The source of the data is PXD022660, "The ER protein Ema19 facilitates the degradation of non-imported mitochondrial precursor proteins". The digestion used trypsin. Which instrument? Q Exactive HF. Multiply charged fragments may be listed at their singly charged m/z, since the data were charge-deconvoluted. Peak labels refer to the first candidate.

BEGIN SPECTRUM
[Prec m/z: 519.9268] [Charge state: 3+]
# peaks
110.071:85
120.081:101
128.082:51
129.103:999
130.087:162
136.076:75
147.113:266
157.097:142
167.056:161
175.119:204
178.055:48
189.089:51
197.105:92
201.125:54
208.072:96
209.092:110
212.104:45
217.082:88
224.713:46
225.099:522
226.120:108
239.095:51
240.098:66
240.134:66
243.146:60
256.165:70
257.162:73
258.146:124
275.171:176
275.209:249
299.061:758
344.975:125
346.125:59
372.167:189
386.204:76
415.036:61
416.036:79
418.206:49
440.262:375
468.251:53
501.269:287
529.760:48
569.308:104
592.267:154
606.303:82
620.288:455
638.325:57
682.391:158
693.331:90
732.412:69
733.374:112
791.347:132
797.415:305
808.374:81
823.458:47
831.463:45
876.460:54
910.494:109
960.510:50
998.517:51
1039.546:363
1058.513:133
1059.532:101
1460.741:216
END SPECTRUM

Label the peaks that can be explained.
y1+ +K 147.113, y2+ +Q 275.171, y5+ +SEE 620.288, y6+ +I 733.374, y9+ +PNN 1058.513, y9++ 529.760, b2+ +SH 225.099, b3+ +F 372.167, y1-H2O+ 129.103, y1-NH3+ 130.087, y2-H2O+ 257.162, y2-NH3+ 258.146, y3-H2O+ 386.204, b7-NH3+ 808.374, a2+ 197.105, int SEE 346.125, immonium H 110.071, immonium F 120.081

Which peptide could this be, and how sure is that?
SHFKPNNISEEQK
Estimated confidence: 99%